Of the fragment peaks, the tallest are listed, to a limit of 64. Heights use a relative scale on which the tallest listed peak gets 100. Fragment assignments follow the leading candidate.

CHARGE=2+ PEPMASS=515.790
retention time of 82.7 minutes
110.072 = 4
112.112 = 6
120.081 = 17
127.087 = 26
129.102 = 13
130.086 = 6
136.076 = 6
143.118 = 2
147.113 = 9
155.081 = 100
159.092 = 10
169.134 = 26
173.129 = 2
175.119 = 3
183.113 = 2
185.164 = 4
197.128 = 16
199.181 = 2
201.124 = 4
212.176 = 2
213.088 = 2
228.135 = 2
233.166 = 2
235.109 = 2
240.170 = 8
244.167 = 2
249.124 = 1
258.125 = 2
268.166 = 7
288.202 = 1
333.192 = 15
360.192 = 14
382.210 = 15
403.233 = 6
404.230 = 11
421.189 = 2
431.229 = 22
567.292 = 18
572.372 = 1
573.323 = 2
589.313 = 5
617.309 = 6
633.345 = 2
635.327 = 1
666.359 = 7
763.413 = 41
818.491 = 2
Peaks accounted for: 147.113 y(1)+ +K, 333.192 y(2)+ +W, 404.230 y(3)+ +A, 567.292 y(4)+ +Y, 666.359 y(5)+ +V, 763.413 y(6)+ +P, 382.210 y(6)++, 155.081 b(2)+ +[+26.0157]-AG, 268.166 b(3)+ +I, 129.102 y(1)-H2O+, 130.086 y(1)-NH3+, 127.087 a(2)+, 240.170 a(3)+, 169.134 internal PV-CO, 197.128 internal PV, 235.109 internal YA, 258.125 internal AW, 360.192 internal PVY, 421.189 internal YAW, 431.229 internal PVYA, 617.309 internal PVYAW, 136.076 immonium Y, 159.092 immonium W
Rank 1: [+26.0157]-AGIPVYAWK - fairly confident
Modified residues: an acetaldehyde adduct on the N-terminus | Cleavages seen: 7 of 8 | Source protein: Adenosylhomocysteinase (AHCY, P23526) | Observed mass: 1029.565 Da | Order taken from the database: A1-G2

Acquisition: Sample origin: Homo sapiens. Experimental condition: strain: LN308 glioblastoma cell line; material: conditioned medium (secretome); medium: serum-free DMEM; extract: ethanol-precipitated proteins, tryptic digest. The proteins underwent trypsin digestion. Setup: Q Exactive, HCD.